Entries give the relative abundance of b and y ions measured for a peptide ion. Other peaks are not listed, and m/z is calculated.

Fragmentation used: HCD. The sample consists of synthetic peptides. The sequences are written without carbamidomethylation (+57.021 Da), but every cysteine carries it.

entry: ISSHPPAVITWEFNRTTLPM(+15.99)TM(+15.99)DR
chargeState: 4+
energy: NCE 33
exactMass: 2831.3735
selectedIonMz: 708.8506
# Ion m/z	rel. int.	label
789.425	100.0	b8
790.399	63.2	b14 2+
391.662	36.3	y6 2+
782.317	33.9	y6
690.357	33.0	b7
757.858	30.4	y12 2+
175.119	29.3	y1
425.214	28.9	b4
822.379	28.3	y13 2+
965.943	22.2	y15 2+
915.419	19.5	y14 2+
969.497	13.5	b17 2+
684.324	11.6	y11 2+
1003.557	10.1	b10
522.267	9.6	b5
502.282	8.9	b10 2+
538.229	8.7	y4
201.123	8.5	b2
437.181	7.1	y3
1026.039	6.8	b18 2+
685.264	6.8	y5
868.449	5.2	b15 2+
595.322	4.5	b11 2+
803.396	4.4	y20 3+
733.377	3.7	b13 2+
996.449	3.3	y8
395.216	3.3	b8 2+
$$$$

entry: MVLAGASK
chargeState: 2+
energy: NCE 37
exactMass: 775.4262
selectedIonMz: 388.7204
# Ion m/z	rel. int.	label
234.145	100.0	y2
433.241	82.1	y5
362.203	75.1	y4
546.325	63.6	y6
147.113	35.1	y1
231.116	32.8	b2
305.182	25.0	y3
645.393	11.7	y7
344.200	11.0	b3
415.237	9.4	b4
$$$$

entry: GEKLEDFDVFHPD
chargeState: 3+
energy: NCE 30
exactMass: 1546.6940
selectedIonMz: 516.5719
# Ion m/z	rel. int.	label
672.320	100.0	b6
515.225	71.1	y4
729.320	64.1	y6
231.098	60.3	y2
614.293	48.0	y5
934.415	39.6	b8
368.156	29.3	y3
557.293	20.8	b5
428.250	18.8	b4
134.045	16.7	y1
819.388	15.3	b7
187.071	14.1	b2
681.322	11.3	y11 2+
307.650	10.1	y5 2+
336.664	7.8	b6 2+
1033.484	5.4	b9
315.166	5.2	b3
876.389	4.9	y7
$$$$

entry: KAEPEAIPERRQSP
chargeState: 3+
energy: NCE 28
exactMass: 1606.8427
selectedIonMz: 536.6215
# Ion m/z	rel. int.	label
740.381	100.0	y13 2+
640.341	99.6	y11 2+
704.863	47.9	y12 2+
527.294	12.5	y9 2+
329.182	11.0	b3
322.185	6.6	y5 2+
200.139	5.0	b2
591.815	4.3	y10 2+
435.233	2.9	y7 2+
626.314	2.6	b6
555.277	2.5	b5
491.775	1.8	y8 2+
643.363	1.7	y5
116.071	1.5	y1
965.494	1.3	b9
739.398	1.3	b7
203.103	1.0	y2
639.352	0.9	b11 2+
$$$$

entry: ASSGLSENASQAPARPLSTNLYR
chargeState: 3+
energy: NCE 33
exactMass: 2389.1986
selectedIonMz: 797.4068
# Ion m/z	rel. int.	label
988.003	100.0	y18 2+
879.966	48.6	y16 2+
944.487	35.6	y17 2+
787.426	31.7	y14 2+
822.944	24.7	y15 2+
644.362	20.7	y11 2+
679.881	13.5	y12 2+
175.119	12.6	y1
743.910	10.8	y13 2+
1044.545	10.4	y19 2+
1073.056	9.4	y20 2+
1116.572	9.4	y21 2+
303.130	8.3	b4
159.076	7.9	b2
963.526	7.9	y8
416.214	4.7	b5
970.477	2.4	b20 2+
817.369	1.6	b9
753.389	1.4	y6
1108.551	1.4	b22 2+
338.182	1.3	y2
503.246	1.3	b6
632.289	1.1	b7
560.317	1.1	y9 2+
666.357	1.0	y5
565.309	0.8	y4
$$$$

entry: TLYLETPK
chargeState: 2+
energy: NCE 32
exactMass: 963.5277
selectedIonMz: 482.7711
# Ion m/z	rel. int.	label
750.403	100.0	y6
244.166	59.0	y2
215.139	44.8	b2
147.113	42.5	y1
587.340	23.0	y5
345.213	16.8	y3
474.256	12.9	y4
378.202	4.8	b3
$$$$

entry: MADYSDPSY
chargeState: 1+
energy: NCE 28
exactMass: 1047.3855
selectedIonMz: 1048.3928
# Ion m/z	rel. int.	label
366.166	100.0	y3
318.112	54.2	b3
683.234	30.7	b6
481.193	28.6	y4
269.113	13.5	y2
568.207	9.5	b5
203.085	7.1	b2
867.319	4.2	b8
731.288	3.5	y6
780.287	2.4	b7
182.081	1.6	y1
846.315	0.7	y7
$$$$

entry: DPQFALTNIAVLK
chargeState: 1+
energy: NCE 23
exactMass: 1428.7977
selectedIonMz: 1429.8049
# Ion m/z	rel. int.	label
1314.778	100.0	y12
1170.615	47.4	b11
1283.699	32.2	b12
1000.510	28.4	b9
1071.547	23.8	b10
773.383	9.8	b7
657.429	8.9	y6
1217.725	7.1	y11
672.335	6.2	b6
758.477	5.6	y7
$$$$

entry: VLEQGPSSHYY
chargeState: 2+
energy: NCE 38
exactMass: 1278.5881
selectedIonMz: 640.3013
# Ion m/z	rel. int.	label
213.160	100.0	b2
482.203	39.3	y3
810.342	27.2	y7
345.145	19.5	y2
753.320	14.8	y6
569.235	13.0	y4
377.164	12.9	y6 2+
342.202	11.7	b3
182.081	8.6	y1
656.267	7.8	y5
1067.443	6.8	y9
1180.527	2.2	y10
938.400	2.0	y8
405.674	2.0	y7 2+
470.261	0.9	b4
469.704	0.4	y8 2+
935.458	0.4	b9
$$$$

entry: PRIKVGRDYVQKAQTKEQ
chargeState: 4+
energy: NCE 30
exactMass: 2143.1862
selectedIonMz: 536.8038
# Ion m/z	rel. int.	label
147.076	100.0	y1
656.878	95.4	b11 2+
504.632	57.7	b13 3+
666.713	51.8	b17 3+
592.849	48.0	b10 2+
720.925	41.6	b12 2+
704.357	41.0	y6
633.320	34.7	y5
505.262	29.6	y4
623.699	26.7	b16 3+
461.783	12.1	b8 2+
480.953	12.0	b12 3+
416.730	9.5	y7 2+
438.254	9.5	b11 3+
404.214	9.1	y3
832.452	9.0	y7
543.314	7.5	b9 2+
581.000	5.9	b15 3+
$$$$

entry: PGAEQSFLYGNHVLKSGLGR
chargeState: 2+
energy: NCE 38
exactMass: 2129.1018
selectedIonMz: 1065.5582
# Ion m/z	rel. int.	label
1137.649	100.0	y11
355.161	84.1	b4
489.278	75.7	y5
1300.712	68.3	y12
730.457	66.0	y7
226.119	62.7	b3
617.373	49.7	y6
155.081	46.4	b2
966.584	43.1	y9
402.246	40.6	y4
483.220	39.1	b5
175.119	26.3	y1
829.525	24.0	y8
570.252	14.5	b6
1080.627	14.3	y10
1413.796	12.6	y13
717.320	12.6	b7
232.140	9.8	y2
830.404	8.3	b8
$$$$

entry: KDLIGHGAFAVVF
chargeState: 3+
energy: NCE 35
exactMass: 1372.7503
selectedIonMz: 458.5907
# Ion m/z	rel. int.	label
166.086	100.0	y1
505.775	62.6	b10 2+
470.256	35.0	b9 2+
396.722	25.2	b8 2+
1010.542	14.5	b10
265.155	12.4	y2
555.309	9.5	b11 2+
361.203	8.8	b7 2+
1109.610	5.7	b11
792.436	5.3	b8
244.129	4.1	b2
664.378	3.8	b6
939.505	3.4	b9
357.213	2.0	b3
332.692	1.6	b6 2+
721.399	1.3	b7
527.319	0.5	b5
$$$$

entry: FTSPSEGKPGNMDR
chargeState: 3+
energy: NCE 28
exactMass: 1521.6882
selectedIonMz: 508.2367
# Ion m/z	rel. int.	label
637.793	100.0	y12 2+
594.277	64.6	y11 2+
689.304	42.0	y6
688.317	20.5	y13 2+
545.751	19.5	y10 2+
502.235	14.1	y9 2+
249.123	13.8	b2
874.420	6.6	y8
345.155	6.3	y6 2+
175.119	6.0	y1
437.714	6.0	y8 2+
592.251	2.4	y5
1090.495	1.8	y10
421.186	1.4	y3
1003.463	1.3	y9
290.146	1.1	y2
$$$$

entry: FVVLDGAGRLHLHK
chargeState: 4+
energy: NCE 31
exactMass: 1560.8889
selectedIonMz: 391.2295
# Ion m/z	rel. int.	label
552.307	100.0	y10 2+
608.849	78.9	y11 2+
494.794	70.4	y9 2+
284.172	41.8	y2
147.113	39.5	y1
247.144	39.0	b2
397.256	11.9	y3
346.213	11.0	b3
658.383	7.0	y12 2+
534.315	6.7	y4
458.256	3.6	b9 2+
915.505	2.9	b9
988.580	2.8	y9
647.399	2.4	y5
$$$$